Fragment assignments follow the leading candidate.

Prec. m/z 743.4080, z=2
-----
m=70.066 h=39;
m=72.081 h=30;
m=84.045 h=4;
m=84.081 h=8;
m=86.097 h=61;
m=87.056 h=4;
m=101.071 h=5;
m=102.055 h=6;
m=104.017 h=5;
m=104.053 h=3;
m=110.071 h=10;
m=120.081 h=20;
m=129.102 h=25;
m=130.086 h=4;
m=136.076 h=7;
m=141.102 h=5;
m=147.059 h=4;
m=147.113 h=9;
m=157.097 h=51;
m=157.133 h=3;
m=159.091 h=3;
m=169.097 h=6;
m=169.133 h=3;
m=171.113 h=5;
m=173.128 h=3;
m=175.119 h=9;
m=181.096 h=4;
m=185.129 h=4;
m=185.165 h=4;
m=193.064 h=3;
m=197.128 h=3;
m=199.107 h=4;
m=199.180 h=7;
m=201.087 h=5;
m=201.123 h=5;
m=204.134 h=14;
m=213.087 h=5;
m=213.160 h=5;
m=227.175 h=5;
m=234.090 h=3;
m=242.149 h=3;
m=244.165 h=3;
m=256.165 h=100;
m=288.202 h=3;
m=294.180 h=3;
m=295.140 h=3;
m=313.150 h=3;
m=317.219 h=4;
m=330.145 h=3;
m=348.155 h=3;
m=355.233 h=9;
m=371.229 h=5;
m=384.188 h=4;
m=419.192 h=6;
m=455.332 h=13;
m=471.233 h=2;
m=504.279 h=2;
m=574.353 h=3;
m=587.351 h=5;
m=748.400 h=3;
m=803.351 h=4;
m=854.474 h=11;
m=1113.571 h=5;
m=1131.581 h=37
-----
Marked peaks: {"y1+": 147.113, "y2+": 204.134, "y3+": 317.219, "y6+": 574.353, "y7+": 748.400, "y11+": 1131.581, "b1+": 157.097, "b2+": 256.165, "b3+": 355.233, "y1-NH3+": 130.086, "y11-H2O+": 1113.571, "a1+": 129.102, "internal-PA-CO": 141.102, "internal-PA": 169.097, "internal-VP-CO": 169.133, "internal-IG": 171.113, "internal-SL-CO": 173.128, "internal-VP": 197.128, "internal-LI-CO": 199.180, "internal-SL": 201.123, "internal-LI": 227.175, "internal-GSLI": 371.229, "internal-PASQ": 384.188, "P immonium": 70.066, "V immonium": 72.081, "Q-NH3 immonium": 84.045, "K-NH3 immonium": 84.081, "L/I immonium": 86.097, "Q immonium": 101.071}
Leading candidate: (+43.01)-LVVPASQC(+71.04)GSLIGK
Est. probability: 90%
Modifications: carbamylation on the N-terminus and propionamide on C8
Molecular formula: C64H112N18O20S
Calculated mass: 1484.8021 Da
Explained intensity: 72%
Bonds covered: 8 of 13
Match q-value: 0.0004
Measured neutral mass: 1484.801 Da
Order taken from the database: P4-Q7, G9-L11

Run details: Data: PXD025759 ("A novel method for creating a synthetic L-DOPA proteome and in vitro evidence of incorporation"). Organism of origin: Homo sapiens. Proof-of-concept study creating L-DOPA-containing peptides by enzymatic tyrosinase conversion of a whole-proteome digest, to support detection of L-DOPA misincorporation into proteins. A pooled digest of untreated SH-SY5Y neuroblastoma cells was analysed unconverted and after tyrosinase conversion at three enzyme-to-peptide ratios. Conditions of this sample: strain: SH-SY5Y; material: cell lysate tryptic digest (pooled, untreated cells); treatment: none (unconverted control digest); dose: none. Proteolysis was carried out with trypsin. The spectra were recorded on Q Exactive.